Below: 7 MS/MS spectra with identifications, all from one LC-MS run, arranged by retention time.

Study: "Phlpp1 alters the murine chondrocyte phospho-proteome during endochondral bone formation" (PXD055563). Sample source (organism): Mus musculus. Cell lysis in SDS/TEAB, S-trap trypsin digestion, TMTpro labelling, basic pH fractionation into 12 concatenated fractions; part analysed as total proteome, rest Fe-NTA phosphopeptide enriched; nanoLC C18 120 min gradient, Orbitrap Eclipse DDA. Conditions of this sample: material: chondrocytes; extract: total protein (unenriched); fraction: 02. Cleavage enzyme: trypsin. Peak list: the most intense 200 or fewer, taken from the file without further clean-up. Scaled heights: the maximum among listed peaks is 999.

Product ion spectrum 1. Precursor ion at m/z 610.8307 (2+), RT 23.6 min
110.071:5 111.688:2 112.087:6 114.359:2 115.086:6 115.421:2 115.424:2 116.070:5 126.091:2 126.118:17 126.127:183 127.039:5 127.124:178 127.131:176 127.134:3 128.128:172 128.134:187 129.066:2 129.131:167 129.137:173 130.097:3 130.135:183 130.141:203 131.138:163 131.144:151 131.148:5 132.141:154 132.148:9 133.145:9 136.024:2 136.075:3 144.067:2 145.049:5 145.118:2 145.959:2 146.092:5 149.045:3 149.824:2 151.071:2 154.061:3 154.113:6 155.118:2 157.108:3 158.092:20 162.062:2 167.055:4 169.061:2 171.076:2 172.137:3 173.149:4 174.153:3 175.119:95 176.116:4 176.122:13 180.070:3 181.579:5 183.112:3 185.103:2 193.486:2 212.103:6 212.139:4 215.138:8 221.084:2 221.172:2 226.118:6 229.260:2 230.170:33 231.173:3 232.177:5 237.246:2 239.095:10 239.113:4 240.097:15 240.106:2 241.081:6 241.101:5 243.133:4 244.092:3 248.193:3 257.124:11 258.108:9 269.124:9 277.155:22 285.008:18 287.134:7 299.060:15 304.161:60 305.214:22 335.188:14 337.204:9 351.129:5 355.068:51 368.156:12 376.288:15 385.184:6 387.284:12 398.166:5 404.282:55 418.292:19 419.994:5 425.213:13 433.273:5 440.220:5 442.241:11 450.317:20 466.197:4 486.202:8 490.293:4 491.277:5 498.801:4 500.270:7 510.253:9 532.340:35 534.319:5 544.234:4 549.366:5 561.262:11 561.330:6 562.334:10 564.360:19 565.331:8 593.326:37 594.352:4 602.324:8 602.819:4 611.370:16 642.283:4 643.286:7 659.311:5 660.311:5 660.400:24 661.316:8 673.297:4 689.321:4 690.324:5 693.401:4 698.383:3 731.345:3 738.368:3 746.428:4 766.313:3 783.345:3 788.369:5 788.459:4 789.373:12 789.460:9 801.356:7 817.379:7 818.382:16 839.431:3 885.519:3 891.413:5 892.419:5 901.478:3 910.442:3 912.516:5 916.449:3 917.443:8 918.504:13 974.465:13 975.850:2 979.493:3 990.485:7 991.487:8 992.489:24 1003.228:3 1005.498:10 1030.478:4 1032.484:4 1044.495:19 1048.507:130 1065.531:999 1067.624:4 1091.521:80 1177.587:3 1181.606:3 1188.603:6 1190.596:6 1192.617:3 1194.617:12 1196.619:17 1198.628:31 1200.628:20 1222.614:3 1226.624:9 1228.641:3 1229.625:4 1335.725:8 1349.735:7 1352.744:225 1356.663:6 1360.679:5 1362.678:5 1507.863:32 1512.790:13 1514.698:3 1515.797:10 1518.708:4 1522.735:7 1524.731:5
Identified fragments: 175.119 [y1] | 304.161 [y2] | 561.262 [y4] | 689.321 [y5] | 817.379 [y6] | 404.282 [b1] | 532.340 [b2] | 660.400 [b3] | 788.459 [b4] | 157.108 [y1-H2O] | 158.092 [y1-NH3] | 287.134 [y2-NH3] | 544.234 [y4-NH3] | 376.288 [a1] | 112.087 [immonium R-NH3] | 305.214 [cleaved tag] | 126.118 [tag reporter] | 126.127 [tag reporter] | 127.124 [tag reporter] | 127.131 [tag reporter] | 127.134 [tag reporter] | 128.128 [tag reporter] | 128.134 [tag reporter] | 129.131 [tag reporter] | 129.137 [tag reporter] | 130.135 [tag reporter] | 130.141 [tag reporter] | 131.138 [tag reporter] | 131.144 [tag reporter] | 131.148 [tag reporter] | 132.141 [tag reporter] | 132.148 [tag reporter] | 133.145 [tag reporter] | 176.122 [y1 13C]
Best hit: (tmtpro)-VQQQEER
Confidence: 0.90
PTMs: a TMTpro tag on the N-terminus
Formula: C44[13C]7H86N14[15N]2O18
Mass error: -1.1 ppm
Intensity explained: 49%
Source protein: Rho guanine nucleotide exchange factor 40 (Arhgef40, Q3UPH7)

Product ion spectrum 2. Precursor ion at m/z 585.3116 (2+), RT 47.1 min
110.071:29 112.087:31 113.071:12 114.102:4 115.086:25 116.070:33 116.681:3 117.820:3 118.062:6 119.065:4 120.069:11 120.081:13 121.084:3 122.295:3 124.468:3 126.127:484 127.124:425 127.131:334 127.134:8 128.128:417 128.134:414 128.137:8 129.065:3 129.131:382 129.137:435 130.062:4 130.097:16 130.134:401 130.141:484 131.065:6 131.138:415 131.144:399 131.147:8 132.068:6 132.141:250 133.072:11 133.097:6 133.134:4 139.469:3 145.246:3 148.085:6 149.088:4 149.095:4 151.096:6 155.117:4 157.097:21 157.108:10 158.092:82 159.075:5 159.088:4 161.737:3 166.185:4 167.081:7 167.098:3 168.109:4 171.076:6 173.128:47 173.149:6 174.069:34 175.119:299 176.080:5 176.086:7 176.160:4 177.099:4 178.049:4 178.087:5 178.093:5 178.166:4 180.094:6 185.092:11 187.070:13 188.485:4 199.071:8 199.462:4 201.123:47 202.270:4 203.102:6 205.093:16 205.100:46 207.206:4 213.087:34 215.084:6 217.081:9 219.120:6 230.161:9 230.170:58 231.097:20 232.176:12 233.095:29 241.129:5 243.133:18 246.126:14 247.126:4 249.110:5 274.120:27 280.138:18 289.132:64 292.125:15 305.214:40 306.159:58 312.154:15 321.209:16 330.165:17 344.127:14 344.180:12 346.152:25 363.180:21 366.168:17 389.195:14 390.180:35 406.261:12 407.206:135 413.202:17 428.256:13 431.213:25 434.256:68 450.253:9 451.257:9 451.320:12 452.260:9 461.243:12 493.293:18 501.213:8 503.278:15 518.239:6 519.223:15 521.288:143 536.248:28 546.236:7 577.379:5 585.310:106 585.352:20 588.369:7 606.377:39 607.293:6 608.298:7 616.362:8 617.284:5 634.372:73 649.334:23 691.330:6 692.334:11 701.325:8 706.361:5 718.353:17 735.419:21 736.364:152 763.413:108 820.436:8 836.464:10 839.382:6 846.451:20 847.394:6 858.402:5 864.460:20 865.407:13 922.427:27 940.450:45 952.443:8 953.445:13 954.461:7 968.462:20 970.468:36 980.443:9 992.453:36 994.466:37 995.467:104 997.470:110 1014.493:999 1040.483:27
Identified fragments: 175.119 [y1] | 306.159 [y2] | 407.206 [y3] | 536.248 [y4] | 649.334 [y5] | 736.364 [y6] | 434.256 [b1] | 521.288 [b2] | 634.372 [b3] | 763.413 [b4] | 864.460 [b5] | 157.108 [y1-H2O] | 158.092 [y1-NH3] | 289.132 [y2-NH3] | 389.195 [y3-H2O] | 390.180 [y3-NH3] | 518.239 [y4-H2O] | 519.223 [y4-NH3] | 718.353 [y6-H2O] | 503.278 [b2-H2O] | 616.362 [b3-H2O] | 846.451 [b5-H2O] | 406.261 [a1] | 493.293 [a2] | 606.377 [a3] | 735.419 [a4] | 836.464 [a5] | 585.310 [prec++] | 312.154 [internal SIE-H2O] | 330.165 [internal SIE] | 344.180 [internal IET] | 431.213 [internal SIET] | 112.087 [immonium R-NH3] | 305.214 [cleaved tag] | 126.127 [tag reporter] | 127.124 [tag reporter] | 127.131 [tag reporter] | 127.134 [tag reporter] | 128.128 [tag reporter] | 128.134 [tag reporter] | 128.137 [tag reporter] | 129.131 [tag reporter] | 129.137 [tag reporter] | 130.134 [tag reporter] | 130.141 [tag reporter] | 131.138 [tag reporter] | 131.144 [tag reporter] | 131.147 [tag reporter] | 132.141 [tag reporter]
Best hit: (tmtpro)-ESIETMR
Confidence: 0.99
PTMs: a TMTpro tag on the N-terminus
Formula: C42[13C]7H85N11[15N]2O17S
Mass error: +0.3 ppm
Intensity explained: 71%
Source protein: Transmembrane emp24 domain-containing protein 1 (Tmed1, Q3V009)

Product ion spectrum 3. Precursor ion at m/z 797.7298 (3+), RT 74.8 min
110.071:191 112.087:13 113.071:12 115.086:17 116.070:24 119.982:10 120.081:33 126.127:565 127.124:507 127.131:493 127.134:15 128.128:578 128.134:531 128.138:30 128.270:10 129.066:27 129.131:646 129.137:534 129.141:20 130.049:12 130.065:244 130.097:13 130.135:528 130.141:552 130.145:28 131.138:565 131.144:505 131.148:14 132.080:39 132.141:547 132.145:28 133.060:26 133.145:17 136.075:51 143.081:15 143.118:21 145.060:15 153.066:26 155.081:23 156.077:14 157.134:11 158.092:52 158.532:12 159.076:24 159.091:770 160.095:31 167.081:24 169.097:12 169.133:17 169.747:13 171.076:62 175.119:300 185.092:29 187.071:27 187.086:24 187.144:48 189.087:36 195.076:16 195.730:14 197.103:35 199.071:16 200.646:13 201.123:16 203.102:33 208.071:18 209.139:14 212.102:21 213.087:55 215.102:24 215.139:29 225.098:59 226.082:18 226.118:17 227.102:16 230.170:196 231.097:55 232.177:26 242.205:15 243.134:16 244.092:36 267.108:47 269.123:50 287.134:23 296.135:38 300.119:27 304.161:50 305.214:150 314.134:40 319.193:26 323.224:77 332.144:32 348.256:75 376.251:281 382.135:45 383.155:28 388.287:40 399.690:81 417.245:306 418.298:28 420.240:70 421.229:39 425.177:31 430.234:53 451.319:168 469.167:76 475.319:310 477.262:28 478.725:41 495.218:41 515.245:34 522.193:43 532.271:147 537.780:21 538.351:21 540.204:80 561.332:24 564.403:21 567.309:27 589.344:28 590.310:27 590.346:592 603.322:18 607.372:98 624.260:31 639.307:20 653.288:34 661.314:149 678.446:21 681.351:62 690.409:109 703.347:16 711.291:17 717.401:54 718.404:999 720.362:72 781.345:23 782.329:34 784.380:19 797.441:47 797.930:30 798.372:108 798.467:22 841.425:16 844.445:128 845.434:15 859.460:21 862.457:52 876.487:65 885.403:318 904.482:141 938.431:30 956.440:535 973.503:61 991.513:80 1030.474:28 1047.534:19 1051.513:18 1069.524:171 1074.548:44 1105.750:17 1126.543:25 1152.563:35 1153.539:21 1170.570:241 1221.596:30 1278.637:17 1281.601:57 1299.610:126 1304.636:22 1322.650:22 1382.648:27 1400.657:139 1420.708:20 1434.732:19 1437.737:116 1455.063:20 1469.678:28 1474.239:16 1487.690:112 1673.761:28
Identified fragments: 175.119 [y1] | 304.161 [y2] | 417.245 [y3] | 532.271 [y4] | 661.314 [y5] | 399.690 [y6++] | 885.403 [y7] | 956.440 [y8] | 478.725 [y8++] | 1069.524 [y9] | 1170.570 [y10] | 1299.610 [y11] | 1400.657 [y12] | 1487.690 [y13] | 1673.761 [y14] | 376.251 [b1] | 475.319 [b2] | 590.346 [b3] | 718.404 [b4] | 904.482 [b5] | 991.513 [b6] | 1221.596 [b8] | 1322.650 [b9] | 158.092 [y1-NH3] | 287.134 [y2-NH3] | 515.245 [y4-NH3] | 781.345 [y6-NH3] | 938.431 [y8-H2O] | 1051.513 [y9-H2O] | 1152.563 [y10-H2O] | 1153.539 [y10-NH3] | 1281.601 [y11-H2O] | 1382.648 [y12-H2O] | 1469.678 [y13-H2O] | 973.503 [b6-H2O] | 1074.548 [b7-H2O] | 1304.636 [b9-H2O] | 348.256 [a1] | 690.409 [a4] | 876.487 [a5] | 159.076 [internal AS] | 171.076 [internal ST-H2O] | 187.144 [internal TI-CO] | 189.087 [internal ST] | 197.103 [internal SH-CO] | 203.102 [internal TE-CO] | 213.087 [internal TE-H2O] | 215.102 [internal VD] | 215.139 [internal TI] | 225.098 [internal SH] | 231.097 [internal TE] | 243.134 [internal IE] | 244.092 [internal DQ] | 267.108 [internal HE] | 296.135 [internal ASH] | 314.134 [internal TET-H2O] | 332.144 [internal TET] | 382.135 [internal HED] | 425.177 [internal ASHE] | 469.167 [internal SHED] | 495.218 [internal HEDI] | 110.071 [immonium H] | 112.087 [immonium R-NH3] | 159.091 [immonium W] | 305.214 [cleaved tag] | 126.127 [tag reporter] | 127.124 [tag reporter] | 127.131 [tag reporter] | 127.134 [tag reporter] | 128.128 [tag reporter] | 128.134 [tag reporter] | 128.138 [tag reporter] | 129.131 [tag reporter] | 129.137 [tag reporter] | 129.141 [tag reporter] | 130.135 [tag reporter] | 130.141 [tag reporter] | 130.145 [tag reporter] | 131.138 [tag reporter] | 131.144 [tag reporter] | 131.148 [tag reporter] | 132.141 [tag reporter] | 132.145 [tag reporter] | 133.145 [tag reporter] | 160.095 [immonium W 13C]
Best hit: (tmtpro)-AVDQWSTETIASHEDIER
Confidence: 0.99
PTMs: a TMTpro tag on the N-terminus
Formula: C96[13C]7H160N26[15N]2O37
Mass error: +0.0 ppm
Intensity explained: 81%
Source protein: Galectin-3-binding protein (Lgals3bp, Q07797)

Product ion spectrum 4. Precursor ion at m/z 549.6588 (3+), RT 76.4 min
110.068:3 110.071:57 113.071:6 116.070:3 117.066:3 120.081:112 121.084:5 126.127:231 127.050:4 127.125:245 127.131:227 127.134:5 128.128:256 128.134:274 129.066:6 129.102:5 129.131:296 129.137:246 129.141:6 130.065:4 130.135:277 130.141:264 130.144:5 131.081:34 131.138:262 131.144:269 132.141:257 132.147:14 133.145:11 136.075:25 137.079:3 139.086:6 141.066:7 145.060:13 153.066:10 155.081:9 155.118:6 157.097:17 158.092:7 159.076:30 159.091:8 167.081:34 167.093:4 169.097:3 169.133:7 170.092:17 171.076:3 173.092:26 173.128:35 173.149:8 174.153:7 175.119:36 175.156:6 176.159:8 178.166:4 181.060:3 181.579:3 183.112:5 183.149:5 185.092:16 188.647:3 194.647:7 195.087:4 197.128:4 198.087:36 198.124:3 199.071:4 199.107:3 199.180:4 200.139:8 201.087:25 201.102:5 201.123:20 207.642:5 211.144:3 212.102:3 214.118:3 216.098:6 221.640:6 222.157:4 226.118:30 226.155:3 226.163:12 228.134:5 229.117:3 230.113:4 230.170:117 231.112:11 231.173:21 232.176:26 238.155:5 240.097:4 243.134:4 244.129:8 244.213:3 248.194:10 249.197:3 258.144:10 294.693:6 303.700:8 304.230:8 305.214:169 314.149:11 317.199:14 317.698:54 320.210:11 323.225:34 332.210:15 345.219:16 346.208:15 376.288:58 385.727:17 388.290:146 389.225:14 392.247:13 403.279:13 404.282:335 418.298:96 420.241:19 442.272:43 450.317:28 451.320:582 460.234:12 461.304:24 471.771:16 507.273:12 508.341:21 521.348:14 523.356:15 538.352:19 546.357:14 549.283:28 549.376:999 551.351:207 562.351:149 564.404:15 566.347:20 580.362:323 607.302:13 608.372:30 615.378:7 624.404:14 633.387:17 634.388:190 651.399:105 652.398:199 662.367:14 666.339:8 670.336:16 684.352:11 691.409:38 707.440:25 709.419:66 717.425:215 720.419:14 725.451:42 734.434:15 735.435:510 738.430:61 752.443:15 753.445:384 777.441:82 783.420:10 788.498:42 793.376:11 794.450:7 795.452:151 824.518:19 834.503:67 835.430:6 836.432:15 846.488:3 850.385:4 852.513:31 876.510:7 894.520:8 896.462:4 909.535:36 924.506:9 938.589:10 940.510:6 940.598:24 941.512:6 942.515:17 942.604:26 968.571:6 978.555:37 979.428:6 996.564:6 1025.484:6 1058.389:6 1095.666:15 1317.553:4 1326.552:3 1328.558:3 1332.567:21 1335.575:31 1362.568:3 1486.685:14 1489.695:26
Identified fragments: 451.320 [y1] | 226.163 [y1++] | 580.362 [y2] | 651.399 [y3] | 738.430 [y4] | 795.452 [y5] | 894.520 [y6] | 404.282 [b1] | 551.351 [b2] | 652.398 [b3] | 753.445 [b4] | 852.513 [b5] | 909.535 [b6] | 996.564 [b7] | 562.351 [y2-H2O] | 633.387 [y3-H2O] | 317.199 [y3-H2O++] | 720.419 [y4-H2O] | 777.441 [y5-H2O] | 389.225 [y5-H2O++] | 876.510 [y6-H2O] | 634.388 [b3-H2O] | 735.435 [b4-H2O] | 834.503 [b5-H2O] | 978.555 [b7-H2O] | 376.288 [a1] | 523.356 [a2] | 624.404 [a3] | 725.451 [a4] | 824.518 [a5] | 968.571 [a7] | 117.066 [internal GS-CO] | 127.050 [internal GS-H2O] | 129.102 [internal VG-CO] | 131.081 [internal SA-CO] | 141.066 [internal SA-H2O] | 145.060 [internal GS] | 157.097 [internal VG] | 159.076 [internal SA] | 173.092 [internal AE-CO] | 173.128 [internal TV-CO] | 183.112 [internal TV-H2O] | 198.087 [internal GSA-H2O] | 201.087 [internal AE] | 201.123 [internal TV] | 216.098 [internal GSA] | 226.118 [internal VGS-H2O] | 244.129 [internal VGS] | 258.144 [internal TVG] | 120.081 [immonium F] | 305.214 [cleaved tag] | 126.127 [tag reporter] | 127.125 [tag reporter] | 127.131 [tag reporter] | 127.134 [tag reporter] | 128.128 [tag reporter] | 128.134 [tag reporter] | 129.131 [tag reporter] | 129.137 [tag reporter] | 129.141 [tag reporter] | 130.135 [tag reporter] | 130.141 [tag reporter] | 130.144 [tag reporter] | 131.138 [tag reporter] | 131.144 [tag reporter] | 132.141 [tag reporter] | 132.147 [tag reporter] | 133.145 [tag reporter] | 121.084 [immonium F 13C]
Best hit: (tmtpro)-VFTTVGSAEK(tmtpro)
Confidence: 0.99
PTMs: a TMTpro tag on the N-terminus and a TMTpro tag on K10
Formula: C62[13C]14H125N13[15N]4O22
Mass error: +0.6 ppm
Intensity explained: 70%
Source protein: Fatty acid synthase (Fasn, P19096)

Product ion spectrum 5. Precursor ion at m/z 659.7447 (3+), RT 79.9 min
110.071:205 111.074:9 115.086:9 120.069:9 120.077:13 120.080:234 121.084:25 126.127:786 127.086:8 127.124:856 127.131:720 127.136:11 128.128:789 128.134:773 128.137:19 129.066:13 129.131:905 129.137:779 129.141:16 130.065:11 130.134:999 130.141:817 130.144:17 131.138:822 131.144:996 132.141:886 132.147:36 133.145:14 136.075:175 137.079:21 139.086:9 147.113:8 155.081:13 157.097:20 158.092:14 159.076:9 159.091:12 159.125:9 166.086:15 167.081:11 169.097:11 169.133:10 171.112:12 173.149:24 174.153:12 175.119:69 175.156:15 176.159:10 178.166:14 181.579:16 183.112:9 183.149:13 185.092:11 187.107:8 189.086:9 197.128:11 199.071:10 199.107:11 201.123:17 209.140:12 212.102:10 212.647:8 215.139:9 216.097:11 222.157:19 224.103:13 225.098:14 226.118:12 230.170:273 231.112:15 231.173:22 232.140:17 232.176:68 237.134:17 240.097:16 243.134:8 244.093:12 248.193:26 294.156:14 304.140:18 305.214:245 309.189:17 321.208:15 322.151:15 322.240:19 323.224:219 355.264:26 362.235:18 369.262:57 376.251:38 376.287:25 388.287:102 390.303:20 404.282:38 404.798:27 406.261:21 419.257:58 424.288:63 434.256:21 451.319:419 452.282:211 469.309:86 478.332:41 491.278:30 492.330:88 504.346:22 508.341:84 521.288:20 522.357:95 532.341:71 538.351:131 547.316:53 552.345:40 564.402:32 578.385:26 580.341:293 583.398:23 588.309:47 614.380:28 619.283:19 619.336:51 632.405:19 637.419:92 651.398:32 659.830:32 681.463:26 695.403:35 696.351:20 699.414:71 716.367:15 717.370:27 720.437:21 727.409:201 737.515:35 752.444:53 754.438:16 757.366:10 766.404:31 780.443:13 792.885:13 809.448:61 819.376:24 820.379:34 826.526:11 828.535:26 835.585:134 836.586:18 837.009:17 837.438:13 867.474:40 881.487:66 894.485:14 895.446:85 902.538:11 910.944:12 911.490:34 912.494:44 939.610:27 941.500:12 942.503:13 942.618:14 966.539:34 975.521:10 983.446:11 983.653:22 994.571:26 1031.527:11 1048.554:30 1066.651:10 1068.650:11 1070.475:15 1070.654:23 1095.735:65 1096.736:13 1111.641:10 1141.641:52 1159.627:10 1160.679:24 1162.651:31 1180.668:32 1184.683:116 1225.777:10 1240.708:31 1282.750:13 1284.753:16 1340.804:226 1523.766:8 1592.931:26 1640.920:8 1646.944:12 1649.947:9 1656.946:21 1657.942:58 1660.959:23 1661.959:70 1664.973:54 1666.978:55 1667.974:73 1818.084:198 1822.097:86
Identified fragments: 451.319 [y1] | 538.351 [y2] | 637.419 [y3] | 752.444 [y4] | 881.487 [y5] | 994.571 [y6] | 1141.641 [y7] | 1240.708 [y8] | 737.515 [b1] | 369.262 [b1++] | 983.653 [b3] | 492.330 [b3++] | 1225.777 [b5] | 1340.804 [b6] | 720.437 [b7++] | 120.080 [immonium F] | 305.214 [cleaved tag] | 126.127 [tag reporter] | 127.124 [tag reporter] | 127.131 [tag reporter] | 127.136 [tag reporter] | 128.128 [tag reporter] | 128.134 [tag reporter] | 128.137 [tag reporter] | 129.131 [tag reporter] | 129.137 [tag reporter] | 129.141 [tag reporter] | 130.134 [tag reporter] | 130.141 [tag reporter] | 130.144 [tag reporter] | 131.138 [tag reporter] | 131.144 [tag reporter] | 132.141 [tag reporter] | 132.147 [tag reporter] | 133.145 [tag reporter] | 121.084 [immonium F 13C]
Best hit: (tmtpro)-K(tmtpro)VFIEDVSK(tmtpro)
Confidence: 0.99
PTMs: a TMTpro tag on the N-terminus, a TMTpro tag on K1 and a TMTpro tag on K9
Formula: C73[13C]21H156N14[15N]6O24
Mass error: -0.3 ppm
Intensity explained: 67%
Source protein: Argininosuccinate synthase (Ass1, P16460)

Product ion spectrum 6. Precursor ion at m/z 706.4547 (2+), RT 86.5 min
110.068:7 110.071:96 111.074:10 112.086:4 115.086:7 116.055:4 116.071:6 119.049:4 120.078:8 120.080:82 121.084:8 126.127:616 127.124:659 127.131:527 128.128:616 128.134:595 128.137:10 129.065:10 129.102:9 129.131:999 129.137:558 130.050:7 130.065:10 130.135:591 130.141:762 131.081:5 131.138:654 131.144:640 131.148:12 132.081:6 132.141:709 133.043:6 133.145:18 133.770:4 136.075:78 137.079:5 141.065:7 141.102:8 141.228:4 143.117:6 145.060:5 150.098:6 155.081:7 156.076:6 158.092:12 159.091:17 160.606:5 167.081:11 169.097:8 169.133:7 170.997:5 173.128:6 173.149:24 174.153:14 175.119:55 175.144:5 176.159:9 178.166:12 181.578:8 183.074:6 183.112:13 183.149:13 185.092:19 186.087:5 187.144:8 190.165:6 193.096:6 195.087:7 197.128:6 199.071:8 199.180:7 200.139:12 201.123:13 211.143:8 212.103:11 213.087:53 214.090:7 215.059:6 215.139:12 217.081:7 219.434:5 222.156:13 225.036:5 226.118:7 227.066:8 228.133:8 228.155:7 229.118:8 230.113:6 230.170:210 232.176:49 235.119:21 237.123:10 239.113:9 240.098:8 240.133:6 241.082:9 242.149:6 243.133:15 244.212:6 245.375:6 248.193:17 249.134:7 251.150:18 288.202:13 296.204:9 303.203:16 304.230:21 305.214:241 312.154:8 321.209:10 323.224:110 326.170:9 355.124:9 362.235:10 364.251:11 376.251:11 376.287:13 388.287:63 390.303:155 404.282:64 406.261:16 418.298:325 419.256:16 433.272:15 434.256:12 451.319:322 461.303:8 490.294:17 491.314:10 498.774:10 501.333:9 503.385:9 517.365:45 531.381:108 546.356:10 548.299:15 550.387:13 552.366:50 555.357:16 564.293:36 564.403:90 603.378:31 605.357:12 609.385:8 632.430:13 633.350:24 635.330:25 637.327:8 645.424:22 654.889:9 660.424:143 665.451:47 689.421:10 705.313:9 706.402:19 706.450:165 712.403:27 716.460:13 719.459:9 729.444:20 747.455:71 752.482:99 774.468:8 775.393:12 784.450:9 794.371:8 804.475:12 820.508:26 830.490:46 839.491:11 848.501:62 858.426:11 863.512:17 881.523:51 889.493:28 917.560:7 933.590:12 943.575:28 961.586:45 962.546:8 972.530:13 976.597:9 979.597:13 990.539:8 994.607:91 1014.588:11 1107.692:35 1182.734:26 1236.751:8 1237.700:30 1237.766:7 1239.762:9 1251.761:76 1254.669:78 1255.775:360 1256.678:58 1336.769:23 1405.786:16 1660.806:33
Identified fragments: 451.319 [y1] | 564.403 [y2] | 665.451 [y3] | 752.482 [y4] | 881.523 [y5] | 994.607 [y6] | 418.298 [b1] | 531.381 [b2] | 660.424 [b3] | 747.455 [b4] | 848.501 [b5] | 961.586 [b6] | 863.512 [y5-H2O] | 976.597 [y6-H2O] | 729.444 [b4-H2O] | 830.490 [b5-H2O] | 943.575 [b6-H2O] | 390.303 [a1] | 503.385 [a2] | 632.430 [a3] | 719.459 [a4] | 820.508 [a5] | 933.590 [a6] | 706.450 [prec++] | 305.214 [cleaved tag] | 126.127 [tag reporter] | 127.124 [tag reporter] | 127.131 [tag reporter] | 128.128 [tag reporter] | 128.134 [tag reporter] | 128.137 [tag reporter] | 129.131 [tag reporter] | 129.137 [tag reporter] | 130.135 [tag reporter] | 130.141 [tag reporter] | 131.138 [tag reporter] | 131.144 [tag reporter] | 131.148 [tag reporter] | 132.141 [tag reporter] | 133.145 [tag reporter]
Best hit: (tmtpro)-ILESTLK(tmtpro)
Confidence: 0.99
PTMs: a TMTpro tag on the N-terminus and a TMTpro tag on K7
Formula: C52[13C]14H116N10[15N]4O18
Mass error: +0.4 ppm
Intensity explained: 76%
Source protein: Vitamin D-binding protein (GC, Q3MHN5)

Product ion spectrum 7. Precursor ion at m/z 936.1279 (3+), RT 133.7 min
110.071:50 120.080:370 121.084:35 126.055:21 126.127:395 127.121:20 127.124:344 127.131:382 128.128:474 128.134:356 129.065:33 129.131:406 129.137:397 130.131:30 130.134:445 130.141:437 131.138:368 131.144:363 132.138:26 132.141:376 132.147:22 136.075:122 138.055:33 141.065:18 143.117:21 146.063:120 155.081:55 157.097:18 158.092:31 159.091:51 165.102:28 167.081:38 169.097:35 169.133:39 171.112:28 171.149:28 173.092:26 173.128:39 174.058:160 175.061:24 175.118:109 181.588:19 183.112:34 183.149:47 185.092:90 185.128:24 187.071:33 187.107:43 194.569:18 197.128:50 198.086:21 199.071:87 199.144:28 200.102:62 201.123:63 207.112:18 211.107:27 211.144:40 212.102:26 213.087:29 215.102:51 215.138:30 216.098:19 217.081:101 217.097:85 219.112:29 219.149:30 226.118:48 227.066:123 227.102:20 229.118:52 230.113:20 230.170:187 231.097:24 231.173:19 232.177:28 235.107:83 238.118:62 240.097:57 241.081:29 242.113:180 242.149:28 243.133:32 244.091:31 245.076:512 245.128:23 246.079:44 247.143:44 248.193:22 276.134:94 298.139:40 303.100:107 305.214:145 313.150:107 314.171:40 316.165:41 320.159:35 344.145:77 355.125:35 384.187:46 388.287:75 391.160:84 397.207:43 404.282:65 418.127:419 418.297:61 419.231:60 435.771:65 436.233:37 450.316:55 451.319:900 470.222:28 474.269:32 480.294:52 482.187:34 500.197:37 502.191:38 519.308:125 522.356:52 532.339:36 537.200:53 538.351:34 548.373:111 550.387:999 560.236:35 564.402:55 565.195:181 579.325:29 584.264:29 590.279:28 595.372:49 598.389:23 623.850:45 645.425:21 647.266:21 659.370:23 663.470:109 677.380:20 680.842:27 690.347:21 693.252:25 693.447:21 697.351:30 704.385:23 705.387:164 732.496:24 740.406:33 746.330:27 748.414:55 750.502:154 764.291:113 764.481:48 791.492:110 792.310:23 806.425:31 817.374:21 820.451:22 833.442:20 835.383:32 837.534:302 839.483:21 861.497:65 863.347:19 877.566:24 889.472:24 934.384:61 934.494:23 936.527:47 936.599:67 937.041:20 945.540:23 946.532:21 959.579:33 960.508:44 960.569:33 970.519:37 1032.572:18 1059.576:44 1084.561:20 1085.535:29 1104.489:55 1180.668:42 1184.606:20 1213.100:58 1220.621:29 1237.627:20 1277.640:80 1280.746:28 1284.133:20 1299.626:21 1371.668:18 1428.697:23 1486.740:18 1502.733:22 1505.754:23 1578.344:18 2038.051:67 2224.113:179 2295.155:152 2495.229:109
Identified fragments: 451.319 [y1] | 550.387 [y2] | 663.470 [y3] | 750.502 [y4] | 837.534 [y5] | 1180.668 [y8] | 174.058 [b1] | 303.100 [b2] | 418.127 [b3] | 565.195 [b4] | 693.252 [b5] | 764.291 [b6] | 732.496 [y4-H2O] | 146.063 [a1] | 537.200 [a4] | 314.171 [internal VVD] | 320.159 [internal TAF] | 344.145 [internal VDE] | 391.160 [internal DFQ] | 419.231 [internal TAFV] | 120.080 [immonium F] | 305.214 [cleaved tag] | 126.127 [tag reporter] | 127.121 [tag reporter] | 127.124 [tag reporter] | 127.131 [tag reporter] | 128.128 [tag reporter] | 128.134 [tag reporter] | 129.131 [tag reporter] | 129.137 [tag reporter] | 130.131 [tag reporter] | 130.134 [tag reporter] | 130.141 [tag reporter] | 131.138 [tag reporter] | 131.144 [tag reporter] | 132.138 [tag reporter] | 132.141 [tag reporter] | 132.147 [tag reporter] | 121.084 [immonium F 13C] | 175.061 [b1 13C]
Best hit: (ac)-MEDFQASEETAFVVDEVSSIVK(tmtpro)
Confidence: 0.99
PTMs: acetylation on the N-terminus and a TMTpro tag on K22
Formula: C117[13C]7H193N25[15N]2O44S
Mass error: +1.0 ppm
Intensity explained: 55%